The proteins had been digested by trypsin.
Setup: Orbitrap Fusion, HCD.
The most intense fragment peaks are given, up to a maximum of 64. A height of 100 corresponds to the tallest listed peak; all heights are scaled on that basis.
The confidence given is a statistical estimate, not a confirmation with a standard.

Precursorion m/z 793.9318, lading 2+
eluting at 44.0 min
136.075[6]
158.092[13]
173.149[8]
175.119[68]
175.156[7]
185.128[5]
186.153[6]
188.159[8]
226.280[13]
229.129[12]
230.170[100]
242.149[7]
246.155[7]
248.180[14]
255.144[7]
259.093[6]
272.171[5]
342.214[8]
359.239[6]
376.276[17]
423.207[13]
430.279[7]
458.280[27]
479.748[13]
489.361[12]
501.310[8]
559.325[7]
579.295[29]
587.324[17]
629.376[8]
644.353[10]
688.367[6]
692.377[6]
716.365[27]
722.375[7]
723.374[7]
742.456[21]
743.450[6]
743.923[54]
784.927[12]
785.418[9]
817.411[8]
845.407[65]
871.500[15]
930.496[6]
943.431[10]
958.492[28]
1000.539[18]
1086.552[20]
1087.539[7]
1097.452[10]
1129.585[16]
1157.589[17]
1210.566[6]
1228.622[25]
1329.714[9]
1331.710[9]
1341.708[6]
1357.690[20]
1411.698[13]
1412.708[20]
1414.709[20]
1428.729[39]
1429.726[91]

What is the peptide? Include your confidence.
[+229.1629]-K[+100.0160]EEELQAALAR, 90%

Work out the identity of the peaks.
158.092 [y1-NH3] | 175.119 [y1] | 185.128 [int. AL] | 229.129 [y2-NH3] | 230.170 [tag ion] | 242.149 [int. LQ] | 246.155 [y2] | 259.093 [int. EE] | 342.214 [y3-NH3] | 359.239 [y3] | 430.279 [y4] | 458.280 [b1] | 479.748 [b5++] | 501.310 [y5] | 559.325 [a2] | 579.295 [b7++] | 587.324 [b2] | 629.376 [y6] | 688.367 [a3] | 716.365 [b3] | 742.456 [y7] | 784.927 [precursor-H2O++] | 785.418 [precursor-NH3++] | 817.411 [a4] | 845.407 [b4] | 871.500 [y8] | 930.496 [a5] | 958.492 [b5] | 1000.539 [y9] | 1086.552 [b6] | 1129.585 [y10] | 1157.589 [b7] | 1228.622 [b8] | 1341.708 [b9]

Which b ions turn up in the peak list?
b1, b2, b3, b4, b5, b6, b7, b8 and b9.

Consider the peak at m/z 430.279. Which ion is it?
The ion y4 accounts for m/z 430.279: the last 4 residues (ALAR), charge 1+.

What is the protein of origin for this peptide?
Myosin-11 (MYH11, P35749), residues 1088 to 1098 (other genes whose proteins hold it: 2).